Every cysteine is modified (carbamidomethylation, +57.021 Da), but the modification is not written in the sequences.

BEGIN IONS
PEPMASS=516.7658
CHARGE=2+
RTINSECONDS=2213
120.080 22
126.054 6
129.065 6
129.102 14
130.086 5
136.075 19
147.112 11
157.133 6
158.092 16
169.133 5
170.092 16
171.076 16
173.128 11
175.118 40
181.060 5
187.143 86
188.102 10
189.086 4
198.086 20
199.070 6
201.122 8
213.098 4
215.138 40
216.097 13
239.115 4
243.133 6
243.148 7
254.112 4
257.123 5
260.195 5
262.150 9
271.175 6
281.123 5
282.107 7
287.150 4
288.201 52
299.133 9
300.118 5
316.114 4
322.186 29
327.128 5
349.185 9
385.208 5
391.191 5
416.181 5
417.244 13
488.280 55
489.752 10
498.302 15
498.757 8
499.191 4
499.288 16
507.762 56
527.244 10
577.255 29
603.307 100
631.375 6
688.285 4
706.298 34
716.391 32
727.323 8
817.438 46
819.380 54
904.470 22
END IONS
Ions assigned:
- 175.118: y1
- 288.201: y2
- 417.244: y3
- 488.280: y4
- 603.307: y5
- 716.391: y6
- 817.438: y7
- 904.470: y8
- 216.097: b2
- 158.092: y1-NH3
- 271.175: y2-NH3
- 198.086: b2-H2O
- 199.070: b2-NH3
- 299.133: b3-H2O
- 300.118: b3-NH3
- 527.244: b5-H2O
- 727.323: b7-H2O
- 188.102: a2
- 507.762: parent-H2O++
- 171.076: ST-H2O internal
- 187.143: TL-CO internal
- 189.086: ST internal
- 215.138: TL internal
- 243.133: EI internal
- 316.114: DAE internal
Proposed peptide: QSTLDAEIR (prob. 99%)
Theoretical neutral mass: 1031.5247 Da
Matched intensity: 61%
Measured neutral mass: 1031.517 Da
Peptide ends: one end was not made by the enzyme
Residues the ladder does not order: none

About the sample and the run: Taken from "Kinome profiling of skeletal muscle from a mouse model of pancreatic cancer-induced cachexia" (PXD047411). The sample material stems from Mus musculus. Experimental condition: strain: C57BL/6J; material: quadriceps muscle; extract: multiplexed kinase inhibitor bead enrichment. The enzyme used for digestion was trypsin. Mass spectrometer: Q Exactive HF. Fragmentation method: HCD.